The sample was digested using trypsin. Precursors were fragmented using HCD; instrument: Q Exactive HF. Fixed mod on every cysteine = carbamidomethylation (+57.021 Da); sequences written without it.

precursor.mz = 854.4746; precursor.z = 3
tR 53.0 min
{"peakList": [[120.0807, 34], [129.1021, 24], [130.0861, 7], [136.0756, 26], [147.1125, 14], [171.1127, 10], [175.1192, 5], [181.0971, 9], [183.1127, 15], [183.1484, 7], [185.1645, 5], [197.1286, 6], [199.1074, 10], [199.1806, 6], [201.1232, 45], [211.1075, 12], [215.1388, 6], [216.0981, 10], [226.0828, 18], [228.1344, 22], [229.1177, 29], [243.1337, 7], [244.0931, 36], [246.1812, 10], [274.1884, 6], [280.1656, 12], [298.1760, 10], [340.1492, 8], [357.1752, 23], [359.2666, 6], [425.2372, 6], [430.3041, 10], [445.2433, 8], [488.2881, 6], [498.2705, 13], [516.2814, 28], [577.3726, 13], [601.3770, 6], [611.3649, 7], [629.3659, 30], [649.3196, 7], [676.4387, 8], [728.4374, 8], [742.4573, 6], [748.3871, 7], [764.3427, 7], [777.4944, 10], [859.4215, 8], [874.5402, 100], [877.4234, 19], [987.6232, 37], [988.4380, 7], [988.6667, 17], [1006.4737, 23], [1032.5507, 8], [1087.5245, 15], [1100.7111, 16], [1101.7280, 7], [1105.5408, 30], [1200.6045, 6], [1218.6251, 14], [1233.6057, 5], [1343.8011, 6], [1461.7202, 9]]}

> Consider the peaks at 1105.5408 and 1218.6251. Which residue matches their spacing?
Gap 113.0843: leucine or isoleucine (L/I), residue mass 113.0841.

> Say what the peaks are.
y1 147.1125; y2 246.1812; y3 359.2666; y4 430.3041; y5 577.3726; y6 676.4387; y7 777.4944; y8 874.5402; y9 987.6232; y10 1100.7111; y12 1343.8011; b2 229.1177; b6 748.3871; b7 877.4234; b8 1006.4737; b9 1105.5408; b10 1218.6251; b12 1461.7202; y1-H2O 129.1021; y1-NH3 130.0861; b2-H2O 211.1075; b7-H2O 859.4215; b9-H2O 1087.5245; b10-H2O 1200.6045; a2 201.1232; PT-CO internal 171.1127; PT-H2O internal 181.0971; PT internal 199.1074; EI-CO internal 215.1388; NE-CO internal 216.0981; NE-H2O internal 226.0828; LN internal 228.1344; EI internal 243.1337; NE internal 244.0931; PTV-H2O internal 280.1656; PTV internal 298.1760; LNE internal 357.1752; PTVF internal 445.2433; PTVFA internal 516.2814; PTVFAI internal 629.3659; immonium F 120.0807; immonium Y 136.0756

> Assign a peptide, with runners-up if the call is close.
EVLDKYEEVLNEILPTVFAIVK (prob. 99%)

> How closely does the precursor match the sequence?
A theoretical m/z of 854.4753 puts the error at -0.8 ppm.

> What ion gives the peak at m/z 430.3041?
m/z 430.3041 is labelled y4, which refers to the last 4 residues (AIVK), charge 1+.